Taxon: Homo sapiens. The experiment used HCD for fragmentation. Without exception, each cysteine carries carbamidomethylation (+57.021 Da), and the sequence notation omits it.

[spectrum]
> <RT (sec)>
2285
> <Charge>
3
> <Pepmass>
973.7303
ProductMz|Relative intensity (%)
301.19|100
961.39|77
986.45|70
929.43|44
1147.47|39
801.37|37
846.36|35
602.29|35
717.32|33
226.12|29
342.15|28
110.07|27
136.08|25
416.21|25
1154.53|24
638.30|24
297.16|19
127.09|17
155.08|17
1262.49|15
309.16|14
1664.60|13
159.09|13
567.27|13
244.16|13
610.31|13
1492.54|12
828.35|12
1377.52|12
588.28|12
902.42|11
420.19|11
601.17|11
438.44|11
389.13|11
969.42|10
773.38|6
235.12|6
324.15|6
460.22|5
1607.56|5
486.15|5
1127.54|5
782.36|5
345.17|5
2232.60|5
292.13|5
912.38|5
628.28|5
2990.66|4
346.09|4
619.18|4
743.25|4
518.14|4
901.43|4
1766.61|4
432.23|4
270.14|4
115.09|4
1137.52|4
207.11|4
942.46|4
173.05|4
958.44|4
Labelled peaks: 244.16 (y2 +PK), 301.19 (y3 +G), 416.21 (y4 +D), 602.29 (y5 +W), 717.32 (y6 +D), 846.36 (y7 +E), 961.39 (y8 +D), 1147.47 (y9 +W), 1262.49 (y10 +D), 1377.52 (y11 +D), 1492.54 (y12 +D), 1607.56 (y13 +D), 1664.60 (y14 +G), 342.15 (b3 +FGH), 567.27 (b5 +PQ), 638.30 (b6 +A), 801.37 (b7 +Y), 929.43 (b8 +Q), 986.45 (b9 +G), 1154.53 (b11 +PA), 828.35 (y7-H2O), 324.15 (b3-H2O), 969.42 (b9-NH3), 610.31 (a6), 901.43 (a8), 127.09 (internal GP-CO), 155.08 (internal GP), 173.05 (internal GD), 226.12 (internal PQ), 235.12 (internal HP), 270.14 (internal PAT), 292.13 (internal YQ), 297.16 (internal PQA), 346.09 (internal DDD), 389.13 (internal TGDD), 460.22 (internal PQAY), 588.28 (internal PQAYQ), 110.07 (immonium H), 136.08 (immonium Y), 159.09 (immonium W)
Putative peptide: FGHPQAYQGPATGDDDDWDEDWDGPK
Probability: 99%
Modifications: none
Molecular formula: C128H167N33O47
Precursor error: -0.0 ppm
Explained intensity: 86%
Cleavages seen: 20 of 25
Taxon: Homo sapiens